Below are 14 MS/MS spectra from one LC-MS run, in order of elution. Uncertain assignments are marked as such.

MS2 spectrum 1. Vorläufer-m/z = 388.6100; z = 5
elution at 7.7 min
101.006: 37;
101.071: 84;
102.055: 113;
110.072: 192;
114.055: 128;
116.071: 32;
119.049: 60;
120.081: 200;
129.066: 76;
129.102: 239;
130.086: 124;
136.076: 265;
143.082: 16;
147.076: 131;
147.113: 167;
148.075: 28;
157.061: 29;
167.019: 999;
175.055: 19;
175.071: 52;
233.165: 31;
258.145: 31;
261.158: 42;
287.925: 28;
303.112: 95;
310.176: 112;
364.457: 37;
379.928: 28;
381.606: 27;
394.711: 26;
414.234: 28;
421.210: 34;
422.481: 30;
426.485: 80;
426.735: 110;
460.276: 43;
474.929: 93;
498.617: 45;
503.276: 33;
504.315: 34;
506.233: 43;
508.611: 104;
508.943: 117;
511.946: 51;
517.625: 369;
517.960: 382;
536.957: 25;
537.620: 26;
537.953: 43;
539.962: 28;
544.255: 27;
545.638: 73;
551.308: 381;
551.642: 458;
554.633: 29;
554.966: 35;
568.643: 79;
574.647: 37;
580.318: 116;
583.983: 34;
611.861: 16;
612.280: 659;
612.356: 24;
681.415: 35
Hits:
1) (ac)-ASSTGDRSQAVRHGLRAK, probability 0.99
Matched intensity: 39%
Cleavages seen: 10 of 17
Species: Homo sapiens
Annotated peaks:
101.07 Q immonium
110.07 H immonium
114.06 b1
129.10 y1-H2O
130.09 y1-NH3
147.11 y1
460.28 y12^3+
498.62 y13^3+
504.32 y9^2+
517.63 y14^3+
517.96 y14^3+ isotope
551.31 y15^3+
551.64 y15^3+ isotope
580.32 y16^3+
611.86 y11^2+
681.42 y6

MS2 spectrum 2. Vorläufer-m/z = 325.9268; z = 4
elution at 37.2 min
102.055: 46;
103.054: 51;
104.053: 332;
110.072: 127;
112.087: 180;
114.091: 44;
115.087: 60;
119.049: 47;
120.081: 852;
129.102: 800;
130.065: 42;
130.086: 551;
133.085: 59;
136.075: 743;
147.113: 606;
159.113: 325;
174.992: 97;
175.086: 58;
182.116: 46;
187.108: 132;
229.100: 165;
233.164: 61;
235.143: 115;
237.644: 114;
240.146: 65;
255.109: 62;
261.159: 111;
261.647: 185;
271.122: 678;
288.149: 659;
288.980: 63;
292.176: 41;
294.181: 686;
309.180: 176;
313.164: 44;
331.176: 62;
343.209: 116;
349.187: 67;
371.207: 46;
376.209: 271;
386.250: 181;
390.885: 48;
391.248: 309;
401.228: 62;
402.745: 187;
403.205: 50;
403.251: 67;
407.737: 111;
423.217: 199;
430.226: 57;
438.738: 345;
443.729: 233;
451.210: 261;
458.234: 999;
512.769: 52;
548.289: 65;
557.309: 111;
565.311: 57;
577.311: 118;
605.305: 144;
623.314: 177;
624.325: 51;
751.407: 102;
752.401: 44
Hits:
1) MRYVSVRDFK, probability 0.99
Matched intensity: 66%
Cleavages seen: 6 of 9
Species: Homo sapiens
Annotated peaks:
104.05 M immonium
112.09 R-NH3 immonium
120.08 F immonium
129.10 y1-H2O
130.09 y1-NH3
136.08 Y immonium
147.11 y1
159.11 internal-VS-CO
187.11 internal-VS
271.12 b2-NH3
288.15 b2
294.18 y2
343.21 internal-SVR
371.21 internal-VRD
376.21 y6^2+
423.22 a3
451.21 b3
458.23 internal-SVRD
565.31 y4
751.41 y6

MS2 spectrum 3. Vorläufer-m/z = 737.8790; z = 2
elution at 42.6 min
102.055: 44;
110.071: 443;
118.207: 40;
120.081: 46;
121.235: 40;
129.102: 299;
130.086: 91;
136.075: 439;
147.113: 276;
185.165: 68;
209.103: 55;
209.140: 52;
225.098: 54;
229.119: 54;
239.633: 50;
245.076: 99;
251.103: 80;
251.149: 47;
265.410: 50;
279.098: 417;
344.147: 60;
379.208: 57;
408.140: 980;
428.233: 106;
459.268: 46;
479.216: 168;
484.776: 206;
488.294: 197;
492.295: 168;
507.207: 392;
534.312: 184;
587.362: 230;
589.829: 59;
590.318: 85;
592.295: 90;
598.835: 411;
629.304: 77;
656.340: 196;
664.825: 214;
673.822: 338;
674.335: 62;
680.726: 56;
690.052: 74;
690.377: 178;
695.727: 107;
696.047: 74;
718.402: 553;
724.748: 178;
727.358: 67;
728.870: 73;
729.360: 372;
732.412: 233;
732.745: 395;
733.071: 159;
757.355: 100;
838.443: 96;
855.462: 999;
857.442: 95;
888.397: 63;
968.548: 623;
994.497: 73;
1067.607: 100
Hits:
1) YDEVLHMVRNAK, probability 0.99
Matched intensity: 75%
Cleavages seen: 10 of 11
Species: Homo sapiens
Annotated peaks:
102.06 E immonium
110.07 H immonium
129.10 y1-H2O
130.09 y1-NH3
136.08 Y immonium
147.11 y1
229.12 internal-EV
245.08 internal-DE
251.10 a2
251.15 internal-LH
279.10 b2
344.15 internal-DEV
408.14 b3
428.23 y7^2+
479.22 a4
484.78 y8^2+
488.29 y4
507.21 b4
534.31 y9^2+
587.36 y5
589.83 y10-H2O^2+
590.32 y10-NH3^2+
598.84 y10^2+
629.30 b10^2+
656.34 y11^2+
664.83 b11^2+
718.40 y6
728.87 prec-H2O^2+
729.36 prec-NH3^2+
757.36 b6
838.44 y7-NH3
855.46 y7
888.40 b7
968.55 y8
1067.61 y9

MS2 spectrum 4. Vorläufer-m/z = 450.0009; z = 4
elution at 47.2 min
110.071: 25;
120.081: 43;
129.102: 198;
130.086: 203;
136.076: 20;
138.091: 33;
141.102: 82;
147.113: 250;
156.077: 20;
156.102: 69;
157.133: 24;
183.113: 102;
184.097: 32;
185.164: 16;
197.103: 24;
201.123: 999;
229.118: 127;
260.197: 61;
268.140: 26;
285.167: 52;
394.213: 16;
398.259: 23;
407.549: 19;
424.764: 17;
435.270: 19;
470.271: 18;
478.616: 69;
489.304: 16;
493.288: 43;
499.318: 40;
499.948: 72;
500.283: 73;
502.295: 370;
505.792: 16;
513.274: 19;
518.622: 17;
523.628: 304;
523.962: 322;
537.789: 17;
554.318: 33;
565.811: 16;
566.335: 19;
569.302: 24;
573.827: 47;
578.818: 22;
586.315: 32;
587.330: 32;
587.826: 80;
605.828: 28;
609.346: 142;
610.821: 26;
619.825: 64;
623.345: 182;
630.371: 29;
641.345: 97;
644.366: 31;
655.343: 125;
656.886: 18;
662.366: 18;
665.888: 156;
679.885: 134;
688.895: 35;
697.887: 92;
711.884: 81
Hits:
1) DLAGRLPAGPRGM(ox)GTALK, probability 0.90
Matched intensity: 51%
Cleavages seen: 8 of 17
Species: Homo sapiens
Annotated peaks:
129.10 y1-H2O
130.09 y1-NH3
147.11 y1
201.12 a2
229.12 b2
260.20 y2
285.17 internal-AGR
489.30 y5
499.95 y15^3+
500.28 y15^3+ isotope
505.79 y11-CH4SO^2+
513.27 b5
523.63 y16^3+
523.96 y16^3+ isotope
537.79 y11^2+
554.32 y12-CH4SO^2+
586.32 y12^2+

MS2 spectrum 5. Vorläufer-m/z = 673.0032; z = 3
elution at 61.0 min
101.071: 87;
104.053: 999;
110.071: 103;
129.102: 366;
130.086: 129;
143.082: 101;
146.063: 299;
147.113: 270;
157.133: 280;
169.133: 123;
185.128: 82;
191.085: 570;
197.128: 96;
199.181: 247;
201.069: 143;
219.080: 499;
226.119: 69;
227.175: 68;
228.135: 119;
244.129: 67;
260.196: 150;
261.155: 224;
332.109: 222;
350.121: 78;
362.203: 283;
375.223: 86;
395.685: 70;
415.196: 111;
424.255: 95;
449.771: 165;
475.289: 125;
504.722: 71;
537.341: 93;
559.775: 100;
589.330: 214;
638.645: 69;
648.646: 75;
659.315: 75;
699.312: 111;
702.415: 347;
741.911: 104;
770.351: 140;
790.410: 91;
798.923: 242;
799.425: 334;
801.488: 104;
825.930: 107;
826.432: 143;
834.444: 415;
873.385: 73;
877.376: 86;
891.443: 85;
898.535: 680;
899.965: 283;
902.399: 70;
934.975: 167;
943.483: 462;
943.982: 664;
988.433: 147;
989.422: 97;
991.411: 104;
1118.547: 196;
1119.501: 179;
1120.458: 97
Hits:
1) MSMANRGQ(deam)NQPVLNITNK, probability 0.50
2) MSMANRGQN(deam)QPVLNITNK, probability 0.25
3) MSMAN(deam)RGQNQPVLNITNK, probability 0.20
Species: Homo sapiens
Annotated peaks for the first candidate:
101.07 Q immonium
104.05 M immonium
129.10 y1-H2O
130.09 y1-NH3
147.11 y1
169.13 internal-PV-CO
191.09 a2
197.13 internal-PV
201.07 b2-H2O
219.08 b2
226.12 internal-QP
228.14 internal-LN
244.13 y2-NH3
261.16 y2
332.11 b3-H2O
350.12 b3
362.20 y3
424.26 internal-PVLN
449.77 y8^2+
475.29 y4
537.34 internal-PVLNI
589.33 y5
702.42 y6
741.91 y13^2+
790.41 y14-NH3^2+
798.92 y14^2+
799.43 y14^2+ isotope
801.49 y7
825.93 y15-NH3^2+
826.43 y15-NH3^2+ isotope
834.44 y15^2+
891.44 y16-NH3^2+
898.54 y8
899.97 y16^2+
934.98 y17-NH3^2+
943.48 y17^2+
943.98 y17^2+ isotope
991.41 b9

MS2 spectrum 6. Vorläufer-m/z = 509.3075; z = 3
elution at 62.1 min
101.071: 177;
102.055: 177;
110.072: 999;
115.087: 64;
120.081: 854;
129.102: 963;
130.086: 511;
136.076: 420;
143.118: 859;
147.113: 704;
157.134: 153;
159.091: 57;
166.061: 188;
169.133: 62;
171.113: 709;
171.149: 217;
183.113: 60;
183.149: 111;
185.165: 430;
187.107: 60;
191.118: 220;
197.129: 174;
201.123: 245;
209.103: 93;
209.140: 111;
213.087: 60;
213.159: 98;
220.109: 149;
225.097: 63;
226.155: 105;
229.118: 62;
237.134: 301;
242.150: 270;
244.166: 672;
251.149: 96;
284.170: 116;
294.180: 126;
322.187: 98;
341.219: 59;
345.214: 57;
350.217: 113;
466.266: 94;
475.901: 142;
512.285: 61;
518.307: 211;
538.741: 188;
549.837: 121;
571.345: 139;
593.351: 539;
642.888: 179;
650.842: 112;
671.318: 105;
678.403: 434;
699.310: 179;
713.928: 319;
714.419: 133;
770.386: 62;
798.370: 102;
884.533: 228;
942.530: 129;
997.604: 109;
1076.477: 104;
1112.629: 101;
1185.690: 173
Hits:
1) VAAVSTIVNRGITPK, probability 0.99
Matched intensity: 47%
Cleavages seen: 10 of 14
Species: Homo sapiens
Annotated peaks:
129.10 y1-H2O
130.09 y1-NH3
143.12 a2
147.11 y1
171.11 b2
226.16 y2-H2O
242.15 b3
244.17 y2
341.22 b4
345.21 y3
549.84 y10^2+
593.35 y11^2+
642.89 y12^2+
678.40 y13^2+
713.93 y14^2+
884.53 y8
997.60 y9
1185.69 y11

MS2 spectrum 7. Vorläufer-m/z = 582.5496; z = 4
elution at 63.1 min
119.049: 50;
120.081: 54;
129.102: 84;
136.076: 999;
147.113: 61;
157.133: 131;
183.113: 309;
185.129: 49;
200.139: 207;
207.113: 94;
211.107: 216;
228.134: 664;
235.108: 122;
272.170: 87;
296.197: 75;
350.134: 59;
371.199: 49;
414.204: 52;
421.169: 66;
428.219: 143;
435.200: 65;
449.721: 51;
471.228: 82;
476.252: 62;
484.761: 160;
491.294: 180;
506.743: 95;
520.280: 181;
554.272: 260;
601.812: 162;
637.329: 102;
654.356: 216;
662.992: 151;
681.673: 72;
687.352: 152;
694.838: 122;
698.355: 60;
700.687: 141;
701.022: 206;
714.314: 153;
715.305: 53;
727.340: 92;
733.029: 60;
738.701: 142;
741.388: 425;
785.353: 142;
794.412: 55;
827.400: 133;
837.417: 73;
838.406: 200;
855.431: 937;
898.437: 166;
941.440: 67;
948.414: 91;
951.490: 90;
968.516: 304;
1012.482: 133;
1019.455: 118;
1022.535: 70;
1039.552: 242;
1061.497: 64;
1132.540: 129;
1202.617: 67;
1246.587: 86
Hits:
1) LNIARNEQDAYAINSYTRSK, probability 0.99
Matched intensity: 72%
Cleavages seen: 13 of 19
Species: Homo sapiens
Annotated peaks:
129.10 y1-H2O
136.08 Y immonium
147.11 y1
157.13 internal-IA-CO
185.13 internal-IA
200.14 a2
207.11 internal-AY-CO
211.11 b2-NH3
228.13 b2
235.11 internal-AY
350.13 internal-DAY
371.20 y6^2+
421.17 internal-DAYA
428.22 y7^2+
471.23 internal-ARNE
476.25 y8-NH3^2+
484.76 y8^2+
491.29 y4
520.28 y9^2+
601.81 y10^2+
637.33 y11^2+
654.36 y5
662.99 y17^3+
694.84 y12^2+
700.69 y18^3+
701.02 y18^3+ isotope
738.70 y19^3+
741.39 y6
794.41 b7-NH3
837.42 b15^2+
838.41 y7-NH3
855.43 y7
951.49 y8-NH3
968.52 y8
1022.54 y9-NH3
1039.55 y9
1202.62 y10

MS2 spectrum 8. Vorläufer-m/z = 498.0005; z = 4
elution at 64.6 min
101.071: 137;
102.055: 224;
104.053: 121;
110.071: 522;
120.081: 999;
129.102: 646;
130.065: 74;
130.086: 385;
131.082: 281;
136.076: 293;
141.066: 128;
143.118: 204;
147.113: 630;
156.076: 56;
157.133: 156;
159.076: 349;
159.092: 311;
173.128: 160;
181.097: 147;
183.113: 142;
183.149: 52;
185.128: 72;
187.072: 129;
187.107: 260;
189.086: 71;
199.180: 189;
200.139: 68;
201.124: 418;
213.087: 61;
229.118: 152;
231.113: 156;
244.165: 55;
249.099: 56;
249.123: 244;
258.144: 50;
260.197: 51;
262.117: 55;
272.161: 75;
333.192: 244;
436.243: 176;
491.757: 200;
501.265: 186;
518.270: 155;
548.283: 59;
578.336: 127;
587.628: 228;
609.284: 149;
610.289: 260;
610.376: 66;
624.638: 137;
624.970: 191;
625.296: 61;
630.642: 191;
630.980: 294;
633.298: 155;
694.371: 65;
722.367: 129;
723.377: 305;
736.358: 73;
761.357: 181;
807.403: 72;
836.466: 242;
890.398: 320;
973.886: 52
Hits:
1) VEFN(deam)IRKPNEGADGQWK, probability 0.50
2) VEFNIRKPN(deam)EGADGQWK, probability 0.50
Species: Homo sapiens
Annotated peaks for the first candidate:
101.07 Q immonium
102.06 E immonium
120.08 F immonium
129.10 y1-H2O
130.09 y1-NH3
147.11 y1
159.09 W immonium
201.12 a2
229.12 b2
333.19 y2
518.27 y4
587.63 y15^3+
630.64 y16^3+
630.98 y16^3+ isotope
633.30 y5
736.36 b13^2+
761.36 y7
807.40 y14^2+
890.40 y8

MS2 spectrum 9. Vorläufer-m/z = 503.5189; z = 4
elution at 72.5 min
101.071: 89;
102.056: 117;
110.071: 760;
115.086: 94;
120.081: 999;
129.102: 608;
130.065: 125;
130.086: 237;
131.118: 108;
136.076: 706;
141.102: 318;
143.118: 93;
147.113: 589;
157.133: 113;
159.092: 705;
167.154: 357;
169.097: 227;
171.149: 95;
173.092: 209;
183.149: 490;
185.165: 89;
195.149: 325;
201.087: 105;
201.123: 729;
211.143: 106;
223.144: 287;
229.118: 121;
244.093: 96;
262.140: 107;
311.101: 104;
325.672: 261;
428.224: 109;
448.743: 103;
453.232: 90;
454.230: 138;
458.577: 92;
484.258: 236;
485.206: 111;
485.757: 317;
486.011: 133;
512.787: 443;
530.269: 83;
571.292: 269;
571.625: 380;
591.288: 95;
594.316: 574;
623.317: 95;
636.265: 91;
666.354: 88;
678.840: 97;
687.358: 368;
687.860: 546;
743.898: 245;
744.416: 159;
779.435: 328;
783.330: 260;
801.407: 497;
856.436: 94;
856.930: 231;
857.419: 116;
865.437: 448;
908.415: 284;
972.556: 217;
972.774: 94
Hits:
1) APIQDIWYHEDRIRAK, probability 0.99
Matched intensity: 60%
Cleavages seen: 9 of 15
Species: Homo sapiens
Annotated peaks:
101.07 Q immonium
102.06 E immonium
110.07 H immonium
129.10 y1-H2O
130.09 y1-NH3
136.08 Y immonium
141.10 a2
147.11 y1
159.09 W immonium
169.10 b2
183.15 internal-PI-CO
201.12 y2-NH3
211.14 internal-PI
229.12 internal-DI
244.09 internal-QD
454.23 internal-PIQD
458.58 y10^3+
485.76 y15^4+
486.01 y15^4+ isotope
512.79 y8^2+
594.32 y9^2+
678.84 y10-NH3^2+
687.36 y10^2+
687.86 y10^2+ isotope
743.90 y11^2+
801.41 y12^2+
856.44 y13-H2O^2+
856.93 y13-NH3^2+
865.44 y13^2+

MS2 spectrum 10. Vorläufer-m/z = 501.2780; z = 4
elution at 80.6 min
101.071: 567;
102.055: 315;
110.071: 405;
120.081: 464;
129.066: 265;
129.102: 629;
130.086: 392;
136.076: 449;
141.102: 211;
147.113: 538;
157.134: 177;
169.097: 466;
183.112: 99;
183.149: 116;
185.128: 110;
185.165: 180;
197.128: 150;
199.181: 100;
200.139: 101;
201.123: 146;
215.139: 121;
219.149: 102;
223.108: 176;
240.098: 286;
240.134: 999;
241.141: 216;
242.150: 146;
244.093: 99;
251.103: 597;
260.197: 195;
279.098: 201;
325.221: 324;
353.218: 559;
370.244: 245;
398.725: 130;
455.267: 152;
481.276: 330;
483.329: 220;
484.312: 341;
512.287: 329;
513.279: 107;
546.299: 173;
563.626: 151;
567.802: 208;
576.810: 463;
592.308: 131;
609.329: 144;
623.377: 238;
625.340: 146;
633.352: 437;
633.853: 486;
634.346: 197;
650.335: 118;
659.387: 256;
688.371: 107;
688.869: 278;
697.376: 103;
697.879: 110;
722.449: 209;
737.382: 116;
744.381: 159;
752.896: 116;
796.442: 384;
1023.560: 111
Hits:
1) PAALQQQLENIHLRQDK, probability 0.99
Matched intensity: 63%
Cleavages seen: 13 of 16
Species: Homo sapiens
Annotated peaks:
101.07 Q immonium
102.06 E immonium
110.07 H immonium
129.10 y1-H2O
130.09 y1-NH3
141.10 a2
147.11 y1
157.13 internal-AL-CO
169.10 b2
185.13 internal-AL
240.13 b3
242.15 internal-LQ
244.09 internal-EN
325.22 a4
353.22 b4
398.73 y6^2+
455.27 y7^2+
481.28 b5
512.29 y8^2+
513.28 internal-LRQD
546.30 y4
567.80 y9-H2O^2+
576.81 y9^2+
592.31 b6-NH3
609.33 b6
633.35 y10^2+
633.85 y10^2+ isotope
659.39 y5
688.37 y11-H2O^2+
688.87 y11-NH3^2+
697.38 y11^2+
697.88 y11^2+ isotope
752.90 y12-NH3^2+
796.44 y6
1023.56 y8

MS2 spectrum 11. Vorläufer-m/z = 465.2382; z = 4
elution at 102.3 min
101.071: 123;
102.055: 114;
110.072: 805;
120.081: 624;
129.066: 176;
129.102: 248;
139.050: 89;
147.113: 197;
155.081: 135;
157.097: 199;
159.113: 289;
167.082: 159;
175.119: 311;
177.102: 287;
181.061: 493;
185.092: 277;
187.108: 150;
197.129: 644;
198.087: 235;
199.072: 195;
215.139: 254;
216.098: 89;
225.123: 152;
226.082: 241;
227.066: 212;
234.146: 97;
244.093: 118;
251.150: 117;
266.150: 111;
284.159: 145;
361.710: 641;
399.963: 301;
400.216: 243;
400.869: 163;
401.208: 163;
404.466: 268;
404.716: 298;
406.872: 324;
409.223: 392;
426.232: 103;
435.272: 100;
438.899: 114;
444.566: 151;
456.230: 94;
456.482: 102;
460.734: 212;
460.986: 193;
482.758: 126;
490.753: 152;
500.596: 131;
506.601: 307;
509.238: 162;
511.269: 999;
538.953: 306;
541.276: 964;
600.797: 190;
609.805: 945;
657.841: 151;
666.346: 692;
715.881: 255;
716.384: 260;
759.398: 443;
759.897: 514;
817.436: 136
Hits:
1) QDPSVLHTEEMRFLR, probability 0.99
Matched intensity: 66%
Cleavages seen: 11 of 14
Annotated peaks:
101.07 a1
102.06 E immonium
110.07 H immonium
120.08 F immonium
157.10 internal-PS-CO
159.11 internal-SV-CO
167.08 internal-PS-H2O
175.12 y1
185.09 internal-PS
187.11 internal-SV
216.10 a2
226.08 b2-H2O
227.07 b2-NH3
244.09 b2
251.15 internal-LH
266.15 internal-PSV-H2O
284.16 internal-PSV
361.71 y5^2+
404.47 y13^4+
404.72 y13^4+ isotope
406.87 y9^3+
426.23 y6^2+
435.27 y3
444.57 y10^3+
460.73 prec-H2O^4+
460.99 prec-NH3^4+
490.75 y7^2+
506.60 y12^3+
509.24 b5-H2O
538.95 y13^3+
541.28 y8^2+
600.80 y9-H2O^2+
609.81 y9^2+
657.84 y10-NH3^2+
666.35 y10^2+
715.88 y11^2+
716.38 y11^2+ isotope
759.40 y12^2+
759.90 y12^2+ isotope

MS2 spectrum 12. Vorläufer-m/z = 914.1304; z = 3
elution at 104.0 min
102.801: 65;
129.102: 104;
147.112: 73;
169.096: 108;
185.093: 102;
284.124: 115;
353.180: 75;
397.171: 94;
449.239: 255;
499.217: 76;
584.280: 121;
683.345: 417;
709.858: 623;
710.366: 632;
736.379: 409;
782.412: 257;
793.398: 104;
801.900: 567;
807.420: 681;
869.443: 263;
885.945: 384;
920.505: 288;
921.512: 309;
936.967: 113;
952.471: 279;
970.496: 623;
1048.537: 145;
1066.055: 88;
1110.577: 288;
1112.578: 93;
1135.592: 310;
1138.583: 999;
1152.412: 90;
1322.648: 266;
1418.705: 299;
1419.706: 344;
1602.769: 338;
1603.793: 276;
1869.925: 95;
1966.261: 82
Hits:
1) RTPNN(deam)VVSTPAPSPDASQLASSLSSQK, probability 0.50
2) RTPN(deam)NVVSTPAPSPDASQLASSLSSQK, probability 0.45
Species: Homo sapiens
Annotated peaks for the first candidate:
129.10 y1-H2O
147.11 y1
169.10 internal-PA
185.09 internal-PS
284.12 internal-PDA
353.18 internal-PAPS
397.17 internal-PSPD
449.24 y4
499.22 internal-PDASQ
584.28 b5
683.35 b6
709.86 y14^2+
710.37 b14^2+
736.38 y7
782.41 b7
793.40 y16-NH3^2+
801.90 y16^2+
807.42 y8
869.44 b8
885.95 y18^2+
920.51 y9
921.51 y9 isotope
952.47 b9-H2O
970.50 b9
1135.59 y11
1138.58 b11
1322.65 b13
1418.71 y14
1419.71 b14
1602.77 y16

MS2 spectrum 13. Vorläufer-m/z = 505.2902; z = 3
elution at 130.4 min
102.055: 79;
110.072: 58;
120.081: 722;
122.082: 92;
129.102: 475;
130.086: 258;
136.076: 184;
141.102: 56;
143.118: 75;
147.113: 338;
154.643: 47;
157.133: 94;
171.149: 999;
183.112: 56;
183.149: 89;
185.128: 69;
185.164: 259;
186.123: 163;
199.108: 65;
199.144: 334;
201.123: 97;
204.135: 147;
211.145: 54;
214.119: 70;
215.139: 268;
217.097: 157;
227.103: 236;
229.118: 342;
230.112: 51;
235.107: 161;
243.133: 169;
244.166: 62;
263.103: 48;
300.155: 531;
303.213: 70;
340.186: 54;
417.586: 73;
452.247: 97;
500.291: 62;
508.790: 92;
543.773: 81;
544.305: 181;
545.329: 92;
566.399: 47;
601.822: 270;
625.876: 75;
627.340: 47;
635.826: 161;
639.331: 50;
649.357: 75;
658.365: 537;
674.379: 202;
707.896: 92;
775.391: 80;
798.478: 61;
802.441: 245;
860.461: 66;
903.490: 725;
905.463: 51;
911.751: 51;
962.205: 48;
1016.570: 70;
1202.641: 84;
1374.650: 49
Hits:
1) VVLDAITQELERK, probability 0.99
Matched intensity: 63%
Cleavages seen: 10 of 12
Species: Homo sapiens
Annotated peaks:
102.06 E immonium
129.10 y1-H2O
130.09 y1-NH3
147.11 y1
157.13 internal-AI-CO
171.15 a2
185.13 internal-AI
199.14 b2
201.12 internal-LD-CO
215.14 internal-IT
229.12 internal-LD
230.11 internal-TQ
243.13 internal-EL
300.16 internal-LDA
303.21 y2
452.25 y7^2+
508.79 y8^2+
544.31 y9^2+
601.82 y10^2+
649.36 y11-H2O^2+
658.37 y11^2+
674.38 y5
707.90 y12^2+
802.44 y6
903.49 y7
1016.57 y8
1202.64 y10

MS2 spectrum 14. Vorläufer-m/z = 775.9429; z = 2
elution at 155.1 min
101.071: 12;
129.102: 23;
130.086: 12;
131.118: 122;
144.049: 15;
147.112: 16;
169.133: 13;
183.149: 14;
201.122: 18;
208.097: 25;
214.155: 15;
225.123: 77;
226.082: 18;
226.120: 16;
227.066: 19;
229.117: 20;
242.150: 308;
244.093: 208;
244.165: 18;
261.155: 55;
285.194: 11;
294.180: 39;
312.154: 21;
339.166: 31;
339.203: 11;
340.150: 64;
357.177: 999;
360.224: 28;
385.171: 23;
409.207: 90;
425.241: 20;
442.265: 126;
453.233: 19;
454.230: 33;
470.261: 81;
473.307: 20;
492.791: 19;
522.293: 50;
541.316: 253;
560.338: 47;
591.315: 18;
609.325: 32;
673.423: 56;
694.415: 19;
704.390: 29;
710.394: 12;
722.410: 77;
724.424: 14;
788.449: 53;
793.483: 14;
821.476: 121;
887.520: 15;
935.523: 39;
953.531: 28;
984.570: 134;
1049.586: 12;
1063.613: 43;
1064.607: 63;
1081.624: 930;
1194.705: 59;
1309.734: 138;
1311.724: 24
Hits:
1) IQDLPPVDLSLVNK, probability 0.99
Matched intensity: 85%
Cleavages seen: 12 of 13
Species: Homo sapiens
Annotated peaks:
101.07 Q immonium
129.10 y1-H2O
130.09 y1-NH3
147.11 y1
201.12 internal-LS
214.16 a2
225.12 b2-NH3
229.12 internal-DL
242.15 b2
244.09 internal-QD
261.16 y2
294.18 internal-PPV
312.15 internal-PVD
339.17 b3-H2O
340.15 b3-NH3
357.18 b3
360.22 y3
409.21 internal-PPVD
425.24 internal-PVDL
442.27 a4
453.23 b4-NH3
454.23 internal-QDLP
470.26 b4
473.31 y4
492.79 y9^2+
522.29 internal-PPVDL
541.32 y10^2+
560.34 y5
609.33 internal-PPVDLS
673.42 y6
710.39 y13-H2O^2+
788.45 y7
887.52 y8
984.57 y9
1063.61 y10-H2O
1081.62 y10
1194.71 y11
1309.73 y12

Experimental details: The sample was obtained from Homo sapiens. Conditions of this sample: method: Q Exactive, LC-MS/MS. Cleavage enzyme: trypsin. Fragmentation type: HCD.